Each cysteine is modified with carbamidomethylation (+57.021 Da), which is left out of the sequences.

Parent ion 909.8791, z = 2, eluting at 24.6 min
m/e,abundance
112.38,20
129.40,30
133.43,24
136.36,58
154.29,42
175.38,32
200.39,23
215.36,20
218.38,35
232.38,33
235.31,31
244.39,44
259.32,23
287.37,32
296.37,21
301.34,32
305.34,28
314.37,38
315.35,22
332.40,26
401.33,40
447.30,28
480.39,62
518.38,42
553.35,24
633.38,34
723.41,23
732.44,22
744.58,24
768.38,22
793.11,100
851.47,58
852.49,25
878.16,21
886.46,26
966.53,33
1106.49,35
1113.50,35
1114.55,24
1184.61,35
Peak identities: 218.38 -> y2 +AK; 332.40 -> y3 +N; 447.30 -> y4 +D; 518.38 -> y5 +A; 633.38 -> y6 +D; 732.44 -> y7 +V; 1113.50 -> y10 +YAM(+15.99); 232.38 -> b2 +AC; 129.40 -> y1-H2O; 200.39 -> y2-H2O; 314.37 -> y3-H2O; 851.47 -> b8-H2O; 136.36 -> imm(Y); 852.49 -> b8-H2O isotope; 1114.55 -> y10 isotope
Possible sequences:
#1 ACCGSLGYAM(+15.99)VDADNAK: confident
PTMs: oxidation on M10
Molecular formula: C72H115N21O28S3
Monoisotopic mass: 1817.7383 Da
Precursor error: +3.0 ppm
Matched intensity: 38%
Taxon: Escherichia coli
Observed mass: 1817.744 Da

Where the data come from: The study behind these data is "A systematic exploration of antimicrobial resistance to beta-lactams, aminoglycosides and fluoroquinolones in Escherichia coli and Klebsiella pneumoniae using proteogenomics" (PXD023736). Taxon: Escherichia coli. Clinical Escherichia coli and Klebsiella pneumoniae isolates were profiled by whole genome sequencing, broth microdilution susceptibility testing and shotgun proteomics to see which antimicrobial resistance proteins can be detected by LC-MS/MS and explain resistance to beta-lactams, aminoglycosides and fluoroquinolones. Protein abundances, including porins, were compared between resistant and susceptible isolates. Protein digestion was performed with trypsin. The fragmentation method was HCD, and the measurements were made on Orbitrap Fusion Lumos. Fragments were measured at unit resolution, so match them within 0.5 m/z.